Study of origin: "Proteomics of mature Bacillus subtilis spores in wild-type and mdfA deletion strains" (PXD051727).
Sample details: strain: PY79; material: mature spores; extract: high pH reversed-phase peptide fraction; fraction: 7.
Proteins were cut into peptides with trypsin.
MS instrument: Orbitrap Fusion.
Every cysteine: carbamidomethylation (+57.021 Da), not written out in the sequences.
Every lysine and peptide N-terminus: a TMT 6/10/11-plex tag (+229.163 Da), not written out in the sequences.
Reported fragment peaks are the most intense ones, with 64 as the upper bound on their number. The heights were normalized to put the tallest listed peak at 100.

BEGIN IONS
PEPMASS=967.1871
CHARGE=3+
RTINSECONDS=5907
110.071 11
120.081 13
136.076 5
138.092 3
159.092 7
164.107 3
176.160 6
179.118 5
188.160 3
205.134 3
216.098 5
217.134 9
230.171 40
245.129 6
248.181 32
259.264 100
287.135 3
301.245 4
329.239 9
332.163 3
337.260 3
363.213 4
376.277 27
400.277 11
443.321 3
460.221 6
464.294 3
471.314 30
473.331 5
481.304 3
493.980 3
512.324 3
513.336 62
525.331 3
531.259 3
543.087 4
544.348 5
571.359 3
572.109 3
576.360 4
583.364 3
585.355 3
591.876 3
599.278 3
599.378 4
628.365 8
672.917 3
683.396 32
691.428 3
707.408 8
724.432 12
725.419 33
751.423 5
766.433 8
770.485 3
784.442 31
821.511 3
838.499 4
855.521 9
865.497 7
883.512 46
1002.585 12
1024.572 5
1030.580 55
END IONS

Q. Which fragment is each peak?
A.
* 110.071 = imm H
* 120.081 = imm F
* 159.092 = imm W
* 216.098 = internal-SQ
* 217.134 = internal-FP-CO
* 230.171 = intact tag
* 245.129 = internal-FP
* 287.135 = internal-SQA
* 301.245 = a1
* 329.239 = b1
* 332.163 = internal-PFS
* 363.213 = y4++
* 376.277 = y1
* 400.277 = b2
* 443.321 = a3
* 460.221 = internal-PFSQ
* 471.314 = b3
* 513.336 = y2
* 531.259 = internal-PFSQA
* 628.365 = y3
* 683.396 = b5
* 707.408 = y4-H2O
* 725.419 = y4
* 766.433 = b6-H2O
* 784.442 = b6
* 838.499 = y5
* 855.521 = a7
* 865.497 = b7-H2O
* 883.512 = b7
* 1002.585 = a8
* 1024.572 = y6
* 1030.580 = b8

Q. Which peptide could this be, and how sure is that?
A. VAAPDTVFPFSQAESVWLPN[+0.9840]HK - confident

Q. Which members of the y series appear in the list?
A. y1, y2, y3, y4, y5 and y6.

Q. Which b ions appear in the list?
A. b1, b2, b3, b5, b6, b7 and b8.

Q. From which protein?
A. Pyruvate dehydrogenase E1 component subunit beta (pdhB, P21882), residues 292 to 313.

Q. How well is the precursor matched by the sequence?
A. Computed m/z 967.1847, giving +2.5 ppm error.